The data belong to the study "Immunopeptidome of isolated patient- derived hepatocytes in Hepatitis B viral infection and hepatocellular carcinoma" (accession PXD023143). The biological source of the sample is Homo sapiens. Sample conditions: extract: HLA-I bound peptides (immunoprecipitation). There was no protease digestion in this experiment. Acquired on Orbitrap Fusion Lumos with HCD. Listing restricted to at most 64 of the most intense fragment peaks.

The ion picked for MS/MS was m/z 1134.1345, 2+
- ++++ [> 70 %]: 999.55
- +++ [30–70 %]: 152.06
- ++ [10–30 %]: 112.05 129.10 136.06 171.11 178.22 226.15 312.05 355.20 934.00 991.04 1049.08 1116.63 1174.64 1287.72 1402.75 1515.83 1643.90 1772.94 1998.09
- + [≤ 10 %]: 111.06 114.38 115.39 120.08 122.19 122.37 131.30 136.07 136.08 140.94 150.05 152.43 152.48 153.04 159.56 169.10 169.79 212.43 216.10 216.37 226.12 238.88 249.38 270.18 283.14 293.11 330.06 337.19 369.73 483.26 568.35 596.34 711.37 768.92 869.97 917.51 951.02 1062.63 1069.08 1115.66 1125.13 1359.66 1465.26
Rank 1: GLVPKEGALDLSGLRAIDTTQL (90%)
Modifications: none | Bond coverage: 10 of 21 | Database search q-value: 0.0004 | Protein: Phosphoenolpyruvate carboxykinase [GTP], mitochondrial (PCK2, Q16822) | Location: 574-595 | Observed mass: 2266.254 Da | Residues whose order the peaks leave open: G1-L2, G7-A8, S12-L14, R15-L22
Peak identities:
* 171.11 = b2
* 226.15 = int. PK
* 270.18 = b3
* 337.19 = int. PKE-18
* 355.20 = int. PKE
* 483.26 = int. PKEGA
* 596.34 = int. PKEGAL
* 917.51 = y8
* 951.02 = y18^2
* 991.04 = y19-17^2
* 999.55 = y19^2
* 1049.08 = y20^2
* 1125.13 = precursor-18^2
* 1174.64 = y11
* 1287.72 = y12
* 1402.75 = y13
* 1515.83 = y14
* 1643.90 = y16
* 1772.94 = y17
* 1998.09 = y19